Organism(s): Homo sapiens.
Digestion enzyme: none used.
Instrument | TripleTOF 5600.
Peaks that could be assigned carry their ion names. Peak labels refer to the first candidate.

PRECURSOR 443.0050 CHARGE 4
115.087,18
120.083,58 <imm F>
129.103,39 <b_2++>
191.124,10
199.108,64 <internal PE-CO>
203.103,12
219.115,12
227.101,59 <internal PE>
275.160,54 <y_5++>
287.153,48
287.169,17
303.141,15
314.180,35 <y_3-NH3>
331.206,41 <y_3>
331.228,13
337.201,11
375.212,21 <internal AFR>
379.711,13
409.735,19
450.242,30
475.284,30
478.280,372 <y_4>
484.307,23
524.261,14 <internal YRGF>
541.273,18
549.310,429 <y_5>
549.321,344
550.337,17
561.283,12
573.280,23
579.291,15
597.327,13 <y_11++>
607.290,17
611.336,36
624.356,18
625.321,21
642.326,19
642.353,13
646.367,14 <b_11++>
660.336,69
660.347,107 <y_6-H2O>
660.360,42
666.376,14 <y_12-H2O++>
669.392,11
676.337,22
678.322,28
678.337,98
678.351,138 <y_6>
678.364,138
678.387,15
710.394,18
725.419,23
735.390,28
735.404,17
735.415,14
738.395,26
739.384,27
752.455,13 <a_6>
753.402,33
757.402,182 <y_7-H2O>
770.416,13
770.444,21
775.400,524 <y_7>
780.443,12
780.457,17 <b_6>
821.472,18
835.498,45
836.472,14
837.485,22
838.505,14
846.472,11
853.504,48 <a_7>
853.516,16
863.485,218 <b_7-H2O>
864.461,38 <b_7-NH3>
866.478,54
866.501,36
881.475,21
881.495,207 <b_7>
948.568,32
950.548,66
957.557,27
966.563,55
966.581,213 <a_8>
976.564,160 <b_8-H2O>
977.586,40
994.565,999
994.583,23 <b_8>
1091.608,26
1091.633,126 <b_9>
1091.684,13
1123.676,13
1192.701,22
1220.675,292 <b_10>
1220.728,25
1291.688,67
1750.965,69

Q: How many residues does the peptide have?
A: A total of 15 residues.

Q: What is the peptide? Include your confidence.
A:
1. KKYRGFTIPEAFRGV (99%)

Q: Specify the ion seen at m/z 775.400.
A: That peak, m/z 775.400, is y_7: the last 7 residues (PEAFRGV), charge 1+.

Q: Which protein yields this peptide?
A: Chloride intracellular channel protein 1 (CLIC1, O00299), residues 192 to 206.